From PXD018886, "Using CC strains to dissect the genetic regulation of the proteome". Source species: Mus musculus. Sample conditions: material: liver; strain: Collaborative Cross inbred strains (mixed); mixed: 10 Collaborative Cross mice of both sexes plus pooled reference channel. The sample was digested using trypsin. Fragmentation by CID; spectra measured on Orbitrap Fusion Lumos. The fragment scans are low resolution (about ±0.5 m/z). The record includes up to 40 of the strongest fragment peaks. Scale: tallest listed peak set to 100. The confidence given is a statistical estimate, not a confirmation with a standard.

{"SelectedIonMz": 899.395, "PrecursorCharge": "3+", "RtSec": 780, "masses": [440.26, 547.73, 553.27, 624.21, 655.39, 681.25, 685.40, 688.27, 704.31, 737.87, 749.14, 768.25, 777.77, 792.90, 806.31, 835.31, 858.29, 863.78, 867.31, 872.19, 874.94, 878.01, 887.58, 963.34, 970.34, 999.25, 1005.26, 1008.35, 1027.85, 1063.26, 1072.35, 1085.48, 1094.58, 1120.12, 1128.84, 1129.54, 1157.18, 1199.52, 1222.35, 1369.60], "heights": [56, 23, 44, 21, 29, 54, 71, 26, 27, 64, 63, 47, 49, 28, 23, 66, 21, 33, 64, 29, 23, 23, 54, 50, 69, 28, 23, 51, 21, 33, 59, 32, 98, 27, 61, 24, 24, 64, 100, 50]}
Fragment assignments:
y4+	440.26
y5+	553.27
y6+	624.21
y7+	681.25
y8+	768.25
y10+	970.34
y11+	1085.48
y13+	1199.52
y15++	737.87
y17++	867.31
y19++	1005.26
b4+	688.27
b5+	835.31
b6+	963.34
b7+	1094.58
b7++	547.73
b8+	1222.35
b9+	1369.60
b11++	777.77
b12++	806.31
b13++	863.78
b16++	1008.35
b18++	1072.35
b19++	1128.84
y14-H2O++	655.39
y16-H2O++	792.90
y17-H2O++	858.29
b16-H2O++	999.25
b17-H2O++	1027.85
b19-H2O++	1120.12
Putative peptide: [+229.1629]-MQAQM[+15.9949]QMQM[+15.9949]QGGDSDSGALGQHV
Conf.: tentative
Alternatives: [+229.1629]-M[+15.9949]QAQMQMQM[+15.9949]QGGDSDSGALGQHV - tentative
The site of the modification is ambiguous.
Source protein: Septin-2 (Septin2, P42208)
Species: Mus musculus
Precursor neutral mass: 2695.163 Da